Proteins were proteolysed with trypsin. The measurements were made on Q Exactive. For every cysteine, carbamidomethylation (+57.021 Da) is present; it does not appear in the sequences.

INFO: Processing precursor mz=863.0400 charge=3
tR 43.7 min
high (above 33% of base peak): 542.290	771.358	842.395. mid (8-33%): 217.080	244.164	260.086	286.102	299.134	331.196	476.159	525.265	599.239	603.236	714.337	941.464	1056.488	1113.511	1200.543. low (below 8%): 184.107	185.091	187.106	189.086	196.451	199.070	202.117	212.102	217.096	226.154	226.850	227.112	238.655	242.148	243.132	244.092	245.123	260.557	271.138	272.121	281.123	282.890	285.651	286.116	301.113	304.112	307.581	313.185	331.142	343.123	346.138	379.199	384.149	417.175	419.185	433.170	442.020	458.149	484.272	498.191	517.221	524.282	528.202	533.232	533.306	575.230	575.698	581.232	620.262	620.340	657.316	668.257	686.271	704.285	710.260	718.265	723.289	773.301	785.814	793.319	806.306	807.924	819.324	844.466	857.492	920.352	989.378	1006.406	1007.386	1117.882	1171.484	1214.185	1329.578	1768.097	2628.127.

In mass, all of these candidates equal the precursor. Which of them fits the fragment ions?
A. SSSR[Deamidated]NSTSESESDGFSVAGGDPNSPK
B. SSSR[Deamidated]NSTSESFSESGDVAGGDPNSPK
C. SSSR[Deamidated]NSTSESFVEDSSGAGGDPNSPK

B.

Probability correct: 90%
Explained peaks: 244.16 (y2), 331.20 (y3), 542.29 (y5), 657.32 (y6), 714.34 (y7), 771.36 (y8), 842.40 (y9), 941.46 (y10), 1056.49 (y11), 1113.51 (y12), 1200.54 (y13), 1329.58 (y14), 419.19 (b4), 533.23 (b5), 620.26 (b6), 1171.48 (b11), 226.15 (y2-18), 313.19 (y3-18), 524.28 (y5-18), 525.27 (y5-17), 244.09 (b3-18), 603.24 (b6-17), 704.29 (b7-17), 920.35 (b9-17), 1006.41 (b10-18), 1007.39 (b10-17), 184.11 (internal PN-28), 185.09 (internal SP), 189.09 (internal ST), 199.07 (internal SE-18), 212.10 (internal PN), 217.08 (internal SE), 227.11 (internal SR[Deamidated]-18), 245.12 (internal SR[Deamidated]), 260.09 (internal SGD), 272.12 (internal GDV), 281.12 (internal PNS-18), 286.10 (internal SES-18), 299.13 (internal PNS), 301.11 (internal AGGD), 304.11 (internal SES), 384.15 (internal GDPN)